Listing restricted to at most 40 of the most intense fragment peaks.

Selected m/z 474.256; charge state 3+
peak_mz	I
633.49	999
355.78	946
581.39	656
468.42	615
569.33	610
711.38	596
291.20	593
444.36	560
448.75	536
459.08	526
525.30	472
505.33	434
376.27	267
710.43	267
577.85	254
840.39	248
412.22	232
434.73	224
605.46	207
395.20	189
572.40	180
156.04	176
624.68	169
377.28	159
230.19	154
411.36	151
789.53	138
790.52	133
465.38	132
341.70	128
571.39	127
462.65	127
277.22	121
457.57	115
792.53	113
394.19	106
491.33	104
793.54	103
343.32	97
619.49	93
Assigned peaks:
156.04 y1
291.20 b3++
355.78 b4++
394.19 y3-H2O
395.20 y3-NH3
412.22 y3
444.36 b2
448.75 b5++
468.42 parent-H2O+++
505.33 b6++
525.30 y4
569.33 b7++
581.39 b3
633.49 b8++
710.43 b4
711.38 y5
840.39 y6
Candidate sequences:
1. [TMT6plex]-TLHEWLQQH (prob. 0.99)
PTMs: a TMT 6/10/11-plex tag on the N-terminus
Monoisotopic mass: 1419.7462 Da
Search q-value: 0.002
Species: Homo sapiens
Neutral mass: 1419.746 Da

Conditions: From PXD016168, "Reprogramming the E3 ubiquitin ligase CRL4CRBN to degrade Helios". Species: Homo sapiens. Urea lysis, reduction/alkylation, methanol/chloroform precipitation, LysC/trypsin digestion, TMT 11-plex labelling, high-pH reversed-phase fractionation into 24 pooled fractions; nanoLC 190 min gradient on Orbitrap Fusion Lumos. Enzyme: trypsin. Fragmentation: CID; instrument: Orbitrap Fusion Lumos. The fragment scans are low resolution (about ±0.5 m/z).